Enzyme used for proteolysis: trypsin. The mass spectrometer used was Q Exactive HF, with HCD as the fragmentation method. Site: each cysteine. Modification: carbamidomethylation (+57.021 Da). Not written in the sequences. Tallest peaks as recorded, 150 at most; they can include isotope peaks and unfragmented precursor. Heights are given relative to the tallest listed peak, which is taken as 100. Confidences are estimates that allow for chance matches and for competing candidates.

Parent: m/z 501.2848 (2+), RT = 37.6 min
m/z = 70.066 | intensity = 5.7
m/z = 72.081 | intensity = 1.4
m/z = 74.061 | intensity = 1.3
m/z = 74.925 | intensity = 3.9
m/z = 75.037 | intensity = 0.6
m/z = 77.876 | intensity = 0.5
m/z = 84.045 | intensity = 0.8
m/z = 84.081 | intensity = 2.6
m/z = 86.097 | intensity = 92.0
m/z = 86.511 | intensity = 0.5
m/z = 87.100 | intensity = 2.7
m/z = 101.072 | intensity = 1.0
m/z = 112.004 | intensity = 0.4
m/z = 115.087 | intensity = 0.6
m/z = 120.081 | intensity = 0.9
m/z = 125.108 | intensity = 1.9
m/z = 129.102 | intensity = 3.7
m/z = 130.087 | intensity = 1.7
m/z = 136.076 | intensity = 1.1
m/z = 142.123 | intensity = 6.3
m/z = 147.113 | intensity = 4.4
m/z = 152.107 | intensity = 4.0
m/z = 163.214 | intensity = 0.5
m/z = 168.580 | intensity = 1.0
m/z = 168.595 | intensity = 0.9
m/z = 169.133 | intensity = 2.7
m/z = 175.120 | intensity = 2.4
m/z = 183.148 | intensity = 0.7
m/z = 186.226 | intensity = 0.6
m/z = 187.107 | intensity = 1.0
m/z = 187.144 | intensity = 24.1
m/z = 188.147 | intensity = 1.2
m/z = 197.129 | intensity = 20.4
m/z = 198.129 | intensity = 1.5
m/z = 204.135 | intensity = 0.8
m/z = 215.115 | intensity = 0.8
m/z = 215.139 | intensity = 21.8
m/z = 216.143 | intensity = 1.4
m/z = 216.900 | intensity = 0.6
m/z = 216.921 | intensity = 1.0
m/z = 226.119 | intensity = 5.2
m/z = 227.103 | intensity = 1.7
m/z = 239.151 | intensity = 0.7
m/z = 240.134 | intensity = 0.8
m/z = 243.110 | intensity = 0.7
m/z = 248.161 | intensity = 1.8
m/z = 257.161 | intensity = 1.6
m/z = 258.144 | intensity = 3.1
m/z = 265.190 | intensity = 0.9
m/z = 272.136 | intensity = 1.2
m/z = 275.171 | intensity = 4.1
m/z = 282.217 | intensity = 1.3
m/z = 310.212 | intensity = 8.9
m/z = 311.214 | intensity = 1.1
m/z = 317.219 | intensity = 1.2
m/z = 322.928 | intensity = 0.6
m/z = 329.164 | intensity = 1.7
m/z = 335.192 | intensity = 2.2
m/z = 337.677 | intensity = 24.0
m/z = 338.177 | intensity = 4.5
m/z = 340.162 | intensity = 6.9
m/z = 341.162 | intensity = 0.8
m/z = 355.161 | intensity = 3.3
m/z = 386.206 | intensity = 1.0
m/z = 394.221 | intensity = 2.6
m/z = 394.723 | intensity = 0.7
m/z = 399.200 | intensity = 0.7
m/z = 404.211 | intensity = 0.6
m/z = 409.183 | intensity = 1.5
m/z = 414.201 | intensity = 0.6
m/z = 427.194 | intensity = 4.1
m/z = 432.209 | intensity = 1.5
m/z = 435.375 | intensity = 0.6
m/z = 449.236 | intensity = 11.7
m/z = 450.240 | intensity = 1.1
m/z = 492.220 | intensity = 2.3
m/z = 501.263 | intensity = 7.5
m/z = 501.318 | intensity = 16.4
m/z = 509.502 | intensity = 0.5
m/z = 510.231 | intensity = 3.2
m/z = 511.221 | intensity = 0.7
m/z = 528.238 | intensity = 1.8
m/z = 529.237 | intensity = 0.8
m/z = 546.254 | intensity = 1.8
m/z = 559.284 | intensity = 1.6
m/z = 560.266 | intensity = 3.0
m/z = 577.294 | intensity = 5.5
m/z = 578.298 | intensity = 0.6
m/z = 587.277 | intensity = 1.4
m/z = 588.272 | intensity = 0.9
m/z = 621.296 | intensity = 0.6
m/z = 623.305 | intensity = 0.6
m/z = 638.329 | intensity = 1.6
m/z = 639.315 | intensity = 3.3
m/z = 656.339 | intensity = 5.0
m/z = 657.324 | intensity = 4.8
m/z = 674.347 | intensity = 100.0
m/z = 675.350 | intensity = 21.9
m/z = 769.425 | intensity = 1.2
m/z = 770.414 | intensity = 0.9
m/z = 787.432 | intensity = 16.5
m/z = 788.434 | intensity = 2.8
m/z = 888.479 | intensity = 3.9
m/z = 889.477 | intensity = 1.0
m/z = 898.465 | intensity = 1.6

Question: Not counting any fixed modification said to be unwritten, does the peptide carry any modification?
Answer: No, none to report.

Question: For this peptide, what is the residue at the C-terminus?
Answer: That is lysine (K).

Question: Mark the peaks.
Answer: 147.113 y1 | 248.161 y2 | 335.192 y3 | 449.236 y4 | 577.294 y5 | 674.347 y6 | 337.677 y6²⁺ | 787.432 y7 | 394.221 y7²⁺ | 888.479 y8 | 215.139 b2 | 129.102 y1-H2O | 130.087 y1-NH3 | 432.209 y4-NH3 | 559.284 y5-H2O | 560.266 y5-NH3 | 656.339 y6-H2O | 657.324 y6-NH3 | 329.164 y6-NH3²⁺ | 769.425 y7-H2O | 197.129 b2-H2O | 310.212 b3-H2O | 187.144 a2 | 215.115 internal-QN-CO | 226.119 internal-PQ | 243.110 internal-QN | 340.162 internal-PQN | 427.194 internal-PQNS | 528.238 internal-PQNST | 70.066 imm. P | 74.061 imm. T | 84.045 imm. Q-NH3 | 84.081 imm. K-NH3 | 86.097 imm. L/I | 101.072 imm. Q | 87.100 imm. L/I iso1 | 188.147 a2 iso1 | 216.143 b2 iso1 | 311.214 b3-H2O iso1 | 338.177 y6²⁺ iso1 | 341.162 internal-PQN iso1 | 394.723 y7²⁺ iso1 | 450.240 y4 iso1 | 529.237 internal-PQNST iso1 | 578.298 y5 iso1 | 675.350 y6 iso1 | 788.434 y7 iso1 | 889.477 y8 iso1

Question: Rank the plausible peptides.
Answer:
1. LTIPQNSTK | 99%

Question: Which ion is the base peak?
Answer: m/z 674.347 is due to y6, that is, the last 6 residues (PQNSTK), charge 1+.